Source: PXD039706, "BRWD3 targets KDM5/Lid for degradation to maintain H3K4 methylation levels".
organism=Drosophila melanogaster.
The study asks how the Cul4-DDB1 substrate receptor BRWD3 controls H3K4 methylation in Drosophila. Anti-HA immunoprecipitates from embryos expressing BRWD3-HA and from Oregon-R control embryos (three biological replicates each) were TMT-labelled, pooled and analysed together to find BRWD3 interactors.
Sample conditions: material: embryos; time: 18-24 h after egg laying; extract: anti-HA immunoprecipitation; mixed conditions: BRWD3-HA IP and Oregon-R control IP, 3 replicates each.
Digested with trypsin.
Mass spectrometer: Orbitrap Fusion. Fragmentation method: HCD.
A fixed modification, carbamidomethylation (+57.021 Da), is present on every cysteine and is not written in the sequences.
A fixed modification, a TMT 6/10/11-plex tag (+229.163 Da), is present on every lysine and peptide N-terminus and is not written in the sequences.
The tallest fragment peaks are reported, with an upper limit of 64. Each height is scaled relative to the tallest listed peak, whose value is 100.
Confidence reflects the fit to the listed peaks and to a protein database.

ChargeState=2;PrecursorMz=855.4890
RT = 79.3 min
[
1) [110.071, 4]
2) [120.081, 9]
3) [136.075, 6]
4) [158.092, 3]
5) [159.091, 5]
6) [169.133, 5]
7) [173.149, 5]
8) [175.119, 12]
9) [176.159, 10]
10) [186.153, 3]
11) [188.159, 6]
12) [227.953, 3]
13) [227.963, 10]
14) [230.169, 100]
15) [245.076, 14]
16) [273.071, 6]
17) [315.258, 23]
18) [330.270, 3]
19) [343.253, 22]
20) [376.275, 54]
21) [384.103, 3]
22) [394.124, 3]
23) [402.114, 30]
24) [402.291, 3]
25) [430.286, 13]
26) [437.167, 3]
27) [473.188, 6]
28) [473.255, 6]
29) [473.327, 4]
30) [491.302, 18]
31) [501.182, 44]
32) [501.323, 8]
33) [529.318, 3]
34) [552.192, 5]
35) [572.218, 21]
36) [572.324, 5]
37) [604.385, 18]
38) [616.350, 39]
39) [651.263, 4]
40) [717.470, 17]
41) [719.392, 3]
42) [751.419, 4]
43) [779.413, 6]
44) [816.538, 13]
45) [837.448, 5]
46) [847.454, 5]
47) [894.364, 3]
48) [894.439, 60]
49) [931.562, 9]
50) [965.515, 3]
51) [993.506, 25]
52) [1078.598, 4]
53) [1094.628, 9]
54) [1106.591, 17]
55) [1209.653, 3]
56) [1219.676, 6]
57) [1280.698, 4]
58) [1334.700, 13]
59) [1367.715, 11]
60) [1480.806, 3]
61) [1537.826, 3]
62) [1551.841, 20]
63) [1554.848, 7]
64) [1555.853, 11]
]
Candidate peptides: {"ISADYDVLLDK": "99%"}
Calculated mass: 1708.9653 Da
Precursor error: -1.1 ppm
Bonds covered: 10 of 10
Source protein: Thioredoxin-dependent peroxide reductase, mitochondrial (Prx3, Q9VEJ0)
Protein's organism: Drosophila melanogaster
Annotation:
230.169 tag ion
894.439 b(6)
376.275 y(1)
616.350 b(4)
993.506 b(7)
315.258 a(1)
343.253 b(1)
491.302 y(2)
604.385 y(3)
1106.591 b(8)
717.470 y(4)
430.286 b(2)
816.538 y(5)
1334.700 b(10)
1367.715 y(10)
931.562 y(6)
1094.628 y(7)
501.323 b(3)
1219.676 b(9)
136.075 Imm-Y
779.413 b(5)
1280.698 y(9)
1078.598 a(8)
473.327 a(3)
751.419 a(5)
965.515 a(7)
1209.653 y(8)
402.291 a(2)
394.124 int DYD
437.167 int SADY